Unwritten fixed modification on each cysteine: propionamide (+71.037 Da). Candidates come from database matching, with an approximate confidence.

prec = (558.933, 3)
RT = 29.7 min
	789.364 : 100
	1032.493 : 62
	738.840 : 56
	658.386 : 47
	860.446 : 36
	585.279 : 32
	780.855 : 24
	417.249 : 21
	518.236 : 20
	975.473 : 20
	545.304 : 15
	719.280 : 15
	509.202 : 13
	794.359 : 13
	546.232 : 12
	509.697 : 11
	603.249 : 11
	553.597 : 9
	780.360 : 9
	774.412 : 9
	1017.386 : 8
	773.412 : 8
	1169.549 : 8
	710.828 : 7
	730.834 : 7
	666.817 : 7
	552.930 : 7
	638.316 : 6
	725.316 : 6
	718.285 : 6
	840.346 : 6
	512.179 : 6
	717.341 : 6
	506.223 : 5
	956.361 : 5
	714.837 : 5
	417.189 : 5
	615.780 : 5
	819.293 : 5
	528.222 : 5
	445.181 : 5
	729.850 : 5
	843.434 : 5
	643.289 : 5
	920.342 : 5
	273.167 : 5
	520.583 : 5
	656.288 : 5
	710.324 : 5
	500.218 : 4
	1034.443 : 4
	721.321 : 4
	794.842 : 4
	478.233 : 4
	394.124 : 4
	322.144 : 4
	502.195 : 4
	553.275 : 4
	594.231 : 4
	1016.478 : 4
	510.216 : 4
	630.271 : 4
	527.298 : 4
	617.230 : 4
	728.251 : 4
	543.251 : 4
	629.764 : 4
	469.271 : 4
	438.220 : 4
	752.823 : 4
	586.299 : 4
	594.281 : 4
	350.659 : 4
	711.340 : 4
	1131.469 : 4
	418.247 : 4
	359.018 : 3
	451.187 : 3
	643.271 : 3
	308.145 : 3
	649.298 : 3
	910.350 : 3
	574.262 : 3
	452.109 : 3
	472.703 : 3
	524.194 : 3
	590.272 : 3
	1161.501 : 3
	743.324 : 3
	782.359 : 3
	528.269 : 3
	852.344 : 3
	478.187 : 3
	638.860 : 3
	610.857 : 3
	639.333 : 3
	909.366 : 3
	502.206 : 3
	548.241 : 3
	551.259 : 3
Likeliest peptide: PTGSYHGDSDLQLER 0.99
Elemental formula: C70H107N21O27; Explained intensity: 60%; Bonds covered: 12 of 14; Stretches of unproven order: L13-R15
Interpreted peaks: 322.144 b6^2 | 350.659 b7^2 | 417.249 y3 | 445.181 internal-GSYH | 506.223 b5 | 509.202 b10^2 | 527.298 y4-H2O | 528.269 y4-NH3 | 545.304 y4 | 552.930 p-H2O^3 | 585.279 y10^2 | 629.764 b12^2 | 630.271 b12^2 M+1 | 643.289 b6 | 658.386 y5 | 666.817 y11^2 | 710.324 y12^2 | 710.828 y12^2 M+1 | 738.840 y13^2 | 773.412 y6 | 780.360 y14-H2O^2 | 780.855 y14-NH3^2 | 789.364 y14^2 | 843.434 y7-NH3 | 860.446 y7 | 975.473 y8 | 1017.386 b10 | 1032.493 y9 | 1169.549 y10

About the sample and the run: Taxon: Homo sapiens. Sample conditions: material: cerebral cortex; clinical group: Alzheimer disease; extract: sarkosyl-insoluble fraction. The proteins were cleaved with trypsin. The spectra were recorded on timsTOF Pro.